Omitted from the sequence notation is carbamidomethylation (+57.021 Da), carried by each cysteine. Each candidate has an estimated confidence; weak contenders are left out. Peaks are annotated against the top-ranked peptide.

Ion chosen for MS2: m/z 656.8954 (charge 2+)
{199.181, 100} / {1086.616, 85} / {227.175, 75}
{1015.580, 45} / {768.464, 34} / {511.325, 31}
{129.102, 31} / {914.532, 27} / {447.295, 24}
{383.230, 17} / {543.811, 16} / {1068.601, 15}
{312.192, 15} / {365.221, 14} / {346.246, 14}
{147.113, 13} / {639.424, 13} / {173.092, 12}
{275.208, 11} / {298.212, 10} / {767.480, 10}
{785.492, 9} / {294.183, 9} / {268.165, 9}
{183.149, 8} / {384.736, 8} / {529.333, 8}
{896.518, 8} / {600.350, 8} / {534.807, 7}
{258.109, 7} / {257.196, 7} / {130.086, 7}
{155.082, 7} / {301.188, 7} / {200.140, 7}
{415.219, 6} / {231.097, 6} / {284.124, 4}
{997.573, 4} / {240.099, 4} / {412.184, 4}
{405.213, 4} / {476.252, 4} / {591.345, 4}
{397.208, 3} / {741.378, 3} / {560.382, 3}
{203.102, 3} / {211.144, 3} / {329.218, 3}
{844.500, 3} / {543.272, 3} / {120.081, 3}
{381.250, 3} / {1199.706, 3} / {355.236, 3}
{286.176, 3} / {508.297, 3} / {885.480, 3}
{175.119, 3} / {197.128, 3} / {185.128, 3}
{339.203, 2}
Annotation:
147.113 → y1
275.208 → y2
346.246 → y3
447.295 → y4
560.382 → y5
329.218 → y6^2
785.492 → y7
914.532 → y8
1015.580 → y9
508.297 → y9^2
1086.616 → y10
543.811 → y10^2
1199.706 → y11
600.350 → y11^2
227.175 → b2
298.212 → b3
129.102 → y1-H2O
130.086 → y1-NH3
257.196 → y2-H2O
639.424 → y6-H2O
767.480 → y7-H2O
768.464 → y7-NH3
384.736 → y7-NH3^2
896.518 → y8-H2O
997.573 → y9-H2O
1068.601 → y10-H2O
534.807 → y10-H2O^2
591.345 → y11-H2O^2
381.250 → b4-H2O
199.181 → a2
155.082 → AT-H2O internal
173.092 → AT internal
183.149 → PL-CO internal
185.128 → LA internal
200.140 → AK internal
203.102 → TE-CO internal
211.144 → PL internal
231.097 → TE internal
240.099 → EQ-H2O internal
258.109 → EQ internal
268.165 → LAT-H2O internal
286.176 → LAT internal
294.183 → PLT-H2O internal
301.188 → TAK internal
312.192 → PLT internal
339.203 → QPL internal
383.230 → PLTA internal
415.219 → LATE internal
511.325 → PLTAK internal
Putative IDs:
1. ILATEQPLTAKK (confidence 0.99)
Error: +0.0 ppm; Protein match: Nucleotide exchange factor SIL1 (SIL1, Q9H173); Position in protein: 276-287; Species: Homo sapiens

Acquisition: The sample comes from Homo sapiens. These are HCD spectra.